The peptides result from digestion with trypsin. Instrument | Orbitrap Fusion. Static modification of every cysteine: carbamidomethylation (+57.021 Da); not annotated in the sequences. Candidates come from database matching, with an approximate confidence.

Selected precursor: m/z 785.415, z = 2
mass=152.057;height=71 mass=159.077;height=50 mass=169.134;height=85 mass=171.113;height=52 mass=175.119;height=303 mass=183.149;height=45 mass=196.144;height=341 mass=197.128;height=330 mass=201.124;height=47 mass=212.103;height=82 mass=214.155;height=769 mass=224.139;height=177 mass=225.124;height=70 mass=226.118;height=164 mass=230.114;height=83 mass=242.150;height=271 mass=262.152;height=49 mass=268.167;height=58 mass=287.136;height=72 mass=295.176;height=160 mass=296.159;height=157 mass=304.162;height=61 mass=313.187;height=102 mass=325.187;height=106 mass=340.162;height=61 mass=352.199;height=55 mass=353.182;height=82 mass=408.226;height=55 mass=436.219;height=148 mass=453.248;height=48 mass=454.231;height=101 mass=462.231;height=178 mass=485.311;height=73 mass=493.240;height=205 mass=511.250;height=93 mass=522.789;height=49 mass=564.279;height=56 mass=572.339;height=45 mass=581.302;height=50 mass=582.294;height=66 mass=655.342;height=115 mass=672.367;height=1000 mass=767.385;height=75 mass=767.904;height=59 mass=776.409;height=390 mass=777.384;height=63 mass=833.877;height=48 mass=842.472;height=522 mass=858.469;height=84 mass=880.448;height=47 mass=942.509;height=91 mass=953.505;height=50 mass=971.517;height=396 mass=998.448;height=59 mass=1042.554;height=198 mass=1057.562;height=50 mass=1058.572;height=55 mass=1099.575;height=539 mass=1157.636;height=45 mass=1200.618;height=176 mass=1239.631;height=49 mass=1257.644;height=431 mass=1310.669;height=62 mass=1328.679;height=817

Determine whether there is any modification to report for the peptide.
Nope.

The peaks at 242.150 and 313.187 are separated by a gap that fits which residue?
It works out to 71.037, which fits alanine (A) (residue mass 71.037).

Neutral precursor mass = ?
First m/z − 1.00728, then × 2: 1568.815 Da.

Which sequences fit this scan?
- QIAGTGAEGLPLGTER (almost certain)

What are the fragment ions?
| m/z | ion |
|---|---|
| 159.077 | internal GT |
| 171.113 | internal GL |
| 175.119 | y(1) |
| 212.103 | internal AGT-H2O |
| 214.155 | a(2) |
| 224.139 | b(2)-H2O |
| 225.124 | b(2)-NH3 |
| 230.114 | internal AGT |
| 242.150 | b(2) |
| 268.167 | internal GLP |
| 287.136 | y(2)-NH3 |
| 295.176 | b(3)-H2O |
| 296.159 | b(3)-NH3 |
| 304.162 | y(2) |
| 313.187 | b(3) |
| 352.199 | b(4)-H2O |
| 353.182 | b(4)-NH3 |
| 453.248 | b(5)-H2O |
| 454.231 | b(5)-NH3 |
| 462.231 | y(4) |
| 511.250 | b(6)-NH3 |
| 581.302 | b(7)-H2O |
| 655.342 | y(6)-NH3 |
| 672.367 | y(6) |
| 776.409 | parent-H2O++ |
| 842.472 | y(8) |
| 880.448 | b(10)-H2O |
| 953.505 | y(9)-H2O |
| 971.517 | y(9) |
| 1042.554 | y(10) |
| 1099.575 | y(11) |
| 1200.618 | y(12) |
| 1239.631 | y(13)-H2O |
| 1257.644 | y(13) |
| 1310.669 | y(14)-H2O |
| 1328.679 | y(14) |

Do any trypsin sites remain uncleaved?
No missed cleavages.

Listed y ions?
y1, y2, y4, y6, y8, y9, y10, y11, y12, y13 and y14.

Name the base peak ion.
m/z 672.367 corresponds to y(6), i.e. the last 6 residues (PLGTER), charge 1+.